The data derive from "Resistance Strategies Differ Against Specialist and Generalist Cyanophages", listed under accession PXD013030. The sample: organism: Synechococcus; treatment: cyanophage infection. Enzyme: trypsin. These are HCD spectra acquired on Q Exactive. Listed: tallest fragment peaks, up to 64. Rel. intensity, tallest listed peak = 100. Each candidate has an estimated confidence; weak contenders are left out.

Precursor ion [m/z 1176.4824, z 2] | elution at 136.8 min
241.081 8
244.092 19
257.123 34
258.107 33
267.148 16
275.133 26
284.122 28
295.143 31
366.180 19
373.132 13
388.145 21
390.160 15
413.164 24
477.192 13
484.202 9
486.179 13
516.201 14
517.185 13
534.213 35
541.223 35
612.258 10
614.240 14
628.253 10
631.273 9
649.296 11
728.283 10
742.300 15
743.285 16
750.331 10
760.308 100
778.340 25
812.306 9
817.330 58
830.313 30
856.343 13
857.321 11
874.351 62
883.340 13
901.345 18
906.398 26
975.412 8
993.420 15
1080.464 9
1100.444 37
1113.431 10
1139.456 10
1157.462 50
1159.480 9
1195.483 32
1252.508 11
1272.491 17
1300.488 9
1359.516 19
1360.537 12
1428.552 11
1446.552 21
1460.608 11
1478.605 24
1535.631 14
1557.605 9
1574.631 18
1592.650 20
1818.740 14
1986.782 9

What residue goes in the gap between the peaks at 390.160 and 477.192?
Between the peaks lies a gap of 87.032, matching serine (S), for which the residue mass is 87.032.

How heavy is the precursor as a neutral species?
2350.950 Da, i.e. (m/z − 1.00728) × 2.

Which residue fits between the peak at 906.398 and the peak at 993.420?
The match is serine (S): gap 87.022, residue mass 87.032.

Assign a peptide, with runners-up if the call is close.
FFAPDAEQSSDGPEGGPEGSDQQ - near certain

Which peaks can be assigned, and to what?
244.092 = int DQ, 257.123 = y2-18, 258.107 = y2-17, 267.148 = a2, 275.133 = y2, 284.122 = int APD, 295.143 = b2, 366.180 = b3, 373.132 = y3-17, 388.145 = int GSDQ, 390.160 = y3, 413.164 = int PDAE, 477.192 = y4, 486.179 = int PEGSD, 516.201 = y5-18, 517.185 = y5-17, 534.213 = y5, 541.223 = int PDAEQ, 614.240 = int PEGSDQ, 628.253 = int PDAEQS, 649.296 = b6, 742.300 = y7-18, 743.285 = y7-17, 760.308 = y7, 778.340 = b7, 817.330 = y8, 856.343 = y9-18, 857.321 = y9-17, 874.351 = y9, 906.398 = b8, 975.412 = b9-18, 993.420 = b9, 1080.464 = b10, 1100.444 = y11, 1139.456 = y12-18, 1157.462 = y12, 1195.483 = b11, 1252.508 = b12, 1272.491 = y13, 1359.516 = y14, 1428.552 = y15-18, 1446.552 = y15, 1460.608 = b14-18, 1478.605 = b14, 1535.631 = b15, 1557.605 = y16-17, 1574.631 = y16, 1592.650 = b16, 1818.740 = b18, 1986.782 = y20

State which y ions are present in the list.
y2, y3, y4, y5, y7, y8, y9, y11, y12, y13, y14, y15, y16 and y20.

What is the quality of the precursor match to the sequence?
Calculated m/z: 1176.4804; error: +1.7 ppm.